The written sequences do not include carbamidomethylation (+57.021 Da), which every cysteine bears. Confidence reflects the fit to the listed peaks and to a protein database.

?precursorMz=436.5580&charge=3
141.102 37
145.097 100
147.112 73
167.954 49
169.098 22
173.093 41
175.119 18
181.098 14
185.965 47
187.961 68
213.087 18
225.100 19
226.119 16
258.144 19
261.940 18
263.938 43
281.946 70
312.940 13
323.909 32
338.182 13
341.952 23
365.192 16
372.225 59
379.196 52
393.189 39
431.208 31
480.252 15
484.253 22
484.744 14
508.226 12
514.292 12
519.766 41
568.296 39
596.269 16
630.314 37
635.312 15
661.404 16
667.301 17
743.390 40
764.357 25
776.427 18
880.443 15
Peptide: ATPASHIEEPQK [99%]
PTMs: none | Theoretical neutral mass: 1306.6517 Da | Error: +0.3 ppm | Share of listed intensity explained: 46% | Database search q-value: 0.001 | Precursor neutral mass: 1306.652 Da | Order not fixed by the main ion series: A1-T2, P10-Q11
Annotated peaks: 145.097 [a2], 147.112 [y1], 173.093 [b2], 258.144 [y2-NH3], 338.182 [internal SHI], 372.225 [y3], 379.196 [y10+++], 393.189 [internal PASH], 484.253 [y8++], 519.766 [y9++], 568.296 [y10++], 630.314 [y5], 635.312 [internal PASHIE], 743.390 [y6], 880.443 [y7]

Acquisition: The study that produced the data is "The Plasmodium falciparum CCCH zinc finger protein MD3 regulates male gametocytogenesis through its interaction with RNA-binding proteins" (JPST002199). Sample conditions: organism: Plasmodium falciparum. Proteins were subjected to digestion with trypsin. Fragmentation was carried out by HCD.